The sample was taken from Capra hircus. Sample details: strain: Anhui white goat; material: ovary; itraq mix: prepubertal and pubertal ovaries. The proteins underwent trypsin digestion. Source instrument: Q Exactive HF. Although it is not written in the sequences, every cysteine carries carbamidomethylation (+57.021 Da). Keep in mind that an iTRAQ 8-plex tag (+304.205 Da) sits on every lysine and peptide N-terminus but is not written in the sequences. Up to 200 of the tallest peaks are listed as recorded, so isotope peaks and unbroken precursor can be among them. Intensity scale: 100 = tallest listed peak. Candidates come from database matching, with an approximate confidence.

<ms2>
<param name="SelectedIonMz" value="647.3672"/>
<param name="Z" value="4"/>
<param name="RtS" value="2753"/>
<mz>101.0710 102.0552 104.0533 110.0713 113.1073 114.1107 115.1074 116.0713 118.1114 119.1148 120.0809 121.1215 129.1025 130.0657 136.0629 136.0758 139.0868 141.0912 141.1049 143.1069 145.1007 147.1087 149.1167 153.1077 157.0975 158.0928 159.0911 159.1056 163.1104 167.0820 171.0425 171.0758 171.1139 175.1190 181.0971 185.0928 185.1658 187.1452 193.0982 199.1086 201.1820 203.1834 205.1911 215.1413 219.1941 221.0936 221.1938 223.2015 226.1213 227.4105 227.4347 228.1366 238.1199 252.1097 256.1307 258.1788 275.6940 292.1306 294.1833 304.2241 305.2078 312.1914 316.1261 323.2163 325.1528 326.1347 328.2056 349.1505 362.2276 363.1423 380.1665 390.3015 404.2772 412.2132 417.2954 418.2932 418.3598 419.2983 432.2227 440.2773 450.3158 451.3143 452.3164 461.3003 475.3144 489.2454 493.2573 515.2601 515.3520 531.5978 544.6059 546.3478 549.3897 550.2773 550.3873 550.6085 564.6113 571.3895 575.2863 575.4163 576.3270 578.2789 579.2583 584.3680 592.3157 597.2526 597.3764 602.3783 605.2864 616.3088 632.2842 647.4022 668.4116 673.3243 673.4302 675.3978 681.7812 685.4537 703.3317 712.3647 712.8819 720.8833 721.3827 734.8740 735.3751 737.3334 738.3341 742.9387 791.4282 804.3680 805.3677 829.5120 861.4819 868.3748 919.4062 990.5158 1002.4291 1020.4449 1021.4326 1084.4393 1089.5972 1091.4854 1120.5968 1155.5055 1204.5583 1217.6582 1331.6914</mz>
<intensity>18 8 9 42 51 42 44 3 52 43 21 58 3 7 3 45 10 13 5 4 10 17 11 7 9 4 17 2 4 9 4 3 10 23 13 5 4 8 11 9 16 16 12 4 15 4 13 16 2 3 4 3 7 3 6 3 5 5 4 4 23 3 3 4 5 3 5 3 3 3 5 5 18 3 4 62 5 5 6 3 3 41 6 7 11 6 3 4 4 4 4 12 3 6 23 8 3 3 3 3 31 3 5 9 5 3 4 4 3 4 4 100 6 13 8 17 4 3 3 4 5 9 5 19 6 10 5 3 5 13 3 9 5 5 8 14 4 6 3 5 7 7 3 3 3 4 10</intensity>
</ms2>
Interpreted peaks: 451.3143 (y1) | 550.3873 (y2) | 275.6940 (y2(2+)) | 404.2772 (b1) | 475.3144 (b2) | 546.3478 (b3) | 675.3978 (b4) | 861.4819 (b5) | 990.5158 (b6) | 1089.5972 (b7) | 1217.6582 (b8) | 1331.6914 (b9) | 734.8740 (b10(2+)) | 791.4282 (b11(2+)) | 647.4022 (a4) | 380.1665 (internal QNH) | 101.0710 (immonium Q) | 102.0552 (immonium E) | 110.0713 (immonium H) | 159.0911 (immonium W) | 113.1073 (reporter ion) | 114.1107 (reporter ion) | 115.1074 (reporter ion) | 118.1114 (reporter ion) | 119.1148 (reporter ion) | 121.1215 (reporter ion) | 452.3164 (y1 isotope) | 735.3751 (b10(2+) isotope)
Call: VAAEWEVQNHIPSGTIVK
Match confidence: 99%
Not ruled out: none found
PTMs: only the fixed ones | Formula: C103[13C]14H188N30[15N]2O33 | Monoisotopic mass: 2585.4427 Da | Explained intensity: 44% | Cleavages seen: 13 of 17 | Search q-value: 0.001 | Observed mass: 2585.440 Da | Residues the ladder does not order: P12-I16